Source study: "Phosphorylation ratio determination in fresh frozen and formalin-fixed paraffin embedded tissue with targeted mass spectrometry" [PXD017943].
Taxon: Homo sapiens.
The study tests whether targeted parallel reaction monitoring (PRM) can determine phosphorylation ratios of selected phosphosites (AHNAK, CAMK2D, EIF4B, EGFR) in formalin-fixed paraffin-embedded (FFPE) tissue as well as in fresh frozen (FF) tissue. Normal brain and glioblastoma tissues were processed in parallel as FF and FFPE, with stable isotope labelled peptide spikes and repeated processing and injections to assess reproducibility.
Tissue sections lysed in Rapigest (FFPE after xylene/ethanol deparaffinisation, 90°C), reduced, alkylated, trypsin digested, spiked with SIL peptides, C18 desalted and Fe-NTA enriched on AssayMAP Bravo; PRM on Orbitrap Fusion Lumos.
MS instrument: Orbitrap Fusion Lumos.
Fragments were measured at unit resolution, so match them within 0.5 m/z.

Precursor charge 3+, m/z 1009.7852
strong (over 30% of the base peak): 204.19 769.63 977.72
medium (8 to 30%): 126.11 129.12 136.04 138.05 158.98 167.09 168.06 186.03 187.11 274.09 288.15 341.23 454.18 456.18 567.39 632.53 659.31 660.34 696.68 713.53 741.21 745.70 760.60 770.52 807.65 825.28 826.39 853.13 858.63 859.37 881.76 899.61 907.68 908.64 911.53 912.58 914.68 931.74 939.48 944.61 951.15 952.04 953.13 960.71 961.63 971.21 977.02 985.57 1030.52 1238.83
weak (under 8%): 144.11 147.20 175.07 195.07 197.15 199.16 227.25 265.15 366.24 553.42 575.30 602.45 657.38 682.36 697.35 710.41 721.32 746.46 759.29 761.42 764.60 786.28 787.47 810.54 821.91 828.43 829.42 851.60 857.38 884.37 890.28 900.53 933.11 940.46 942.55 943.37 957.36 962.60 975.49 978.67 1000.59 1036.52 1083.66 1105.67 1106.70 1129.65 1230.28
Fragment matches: 147.20: y1+, 204.19: y2+, 341.23: y3+, 456.18: y4+, 713.53: y6+, 828.43: y7+, 943.37: y8+, 1030.52: y9+, 1129.65: y10+, 769.63: y14++, 1238.83: y22++, 158.98: b2+, 288.15: b3+, 129.12: y1-H2O+, 567.39: y5-NH3+, 454.18: b5-H3PO4+, 632.53: b12-H3PO4++, 851.60: b16-H3PO4++, 745.70: b14-H3PO4++ or b13++
Plausible peptides:
- TGEPS[Phospho]PPHDILHEPPDVVSDDEKDHGK [98%]
Formula: C126H192N35O50P; Monoisotopic mass: 3026.3295 Da; Matched intensity: 27%; Protein match: RalA-binding protein 1 (RALBP1, Q15311); Protein positions: 44-70; Organism: Homo sapiens; Order not fixed by the main ion series: T1-G2, P4-S5, P6-E13, P14-V17, E22-K23